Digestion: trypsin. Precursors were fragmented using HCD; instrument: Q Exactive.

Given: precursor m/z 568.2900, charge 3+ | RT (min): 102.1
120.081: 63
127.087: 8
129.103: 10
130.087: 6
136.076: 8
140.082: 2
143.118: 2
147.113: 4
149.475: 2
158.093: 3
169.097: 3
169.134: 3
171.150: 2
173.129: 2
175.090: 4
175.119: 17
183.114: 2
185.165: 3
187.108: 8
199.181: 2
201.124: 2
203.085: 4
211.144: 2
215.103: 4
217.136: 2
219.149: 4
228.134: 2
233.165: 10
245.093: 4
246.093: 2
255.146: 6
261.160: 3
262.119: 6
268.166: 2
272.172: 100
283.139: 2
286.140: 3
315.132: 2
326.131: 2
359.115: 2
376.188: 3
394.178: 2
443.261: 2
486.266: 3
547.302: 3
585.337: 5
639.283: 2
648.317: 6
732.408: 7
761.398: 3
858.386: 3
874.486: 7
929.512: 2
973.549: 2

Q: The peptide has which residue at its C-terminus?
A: It is arginine (R).

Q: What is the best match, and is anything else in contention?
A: AMNAENVGALFVVDPR (prob. 0.99)

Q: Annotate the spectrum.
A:
  272.17 y(2)
  120.08 imm. F
  175.12 y(1)
  233.17 int. LF-CO
  187.11 int. VD-CO
  732.41 y(6)
  255.15 y(2)-NH3
  585.34 y(5)
  175.09 a(2)
  203.09 b(2)
  215.10 int. VD
  158.09 y(1)-NH3
  261.16 int. LF
  486.27 y(4)
  858.39 b(9)
  228.13 int. VGA
  315.13 int. NAE
  973.55 y(9)
  246.09 int. MN